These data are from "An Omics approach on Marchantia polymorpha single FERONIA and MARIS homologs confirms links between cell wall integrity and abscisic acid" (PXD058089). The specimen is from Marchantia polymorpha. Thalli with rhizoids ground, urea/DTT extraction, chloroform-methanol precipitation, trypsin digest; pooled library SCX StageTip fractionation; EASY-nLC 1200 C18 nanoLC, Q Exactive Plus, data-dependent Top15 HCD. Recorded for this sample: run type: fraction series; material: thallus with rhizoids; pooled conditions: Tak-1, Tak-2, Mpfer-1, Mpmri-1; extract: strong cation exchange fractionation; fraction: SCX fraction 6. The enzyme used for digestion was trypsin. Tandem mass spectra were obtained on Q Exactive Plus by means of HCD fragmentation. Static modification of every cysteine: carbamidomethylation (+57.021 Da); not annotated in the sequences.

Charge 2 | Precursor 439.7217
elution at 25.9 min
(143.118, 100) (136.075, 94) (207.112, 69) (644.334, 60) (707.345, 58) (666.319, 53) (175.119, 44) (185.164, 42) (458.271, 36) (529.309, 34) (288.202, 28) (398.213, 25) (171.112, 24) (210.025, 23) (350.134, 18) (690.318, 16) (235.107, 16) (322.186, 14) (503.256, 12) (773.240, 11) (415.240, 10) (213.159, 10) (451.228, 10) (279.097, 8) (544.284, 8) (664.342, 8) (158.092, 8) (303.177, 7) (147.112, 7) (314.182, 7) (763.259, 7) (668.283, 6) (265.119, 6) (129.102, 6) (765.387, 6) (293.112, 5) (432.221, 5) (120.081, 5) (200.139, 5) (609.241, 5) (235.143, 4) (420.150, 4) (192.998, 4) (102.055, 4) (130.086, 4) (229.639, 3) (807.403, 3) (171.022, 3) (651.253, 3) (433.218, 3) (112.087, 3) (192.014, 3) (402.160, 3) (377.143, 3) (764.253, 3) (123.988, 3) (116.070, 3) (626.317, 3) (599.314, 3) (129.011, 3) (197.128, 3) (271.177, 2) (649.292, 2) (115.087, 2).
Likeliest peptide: AYDAPVSR - secure
Modified residues: none | Calculated mass: 877.4294 Da | Explained intensity: 39% | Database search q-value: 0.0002 | Precursor neutral mass: 877.429 Da
Explained peaks: 112.087 [R-17 immonium], 136.075 [Y immonium], 158.092 [y1-17], 175.119 [y1], 207.112 [a2], 229.639 [y4^2+], 235.107 [b2], 350.134 [b3], 458.271 [y4], 529.309 [y5], 644.334 [y6], 807.403 [y7]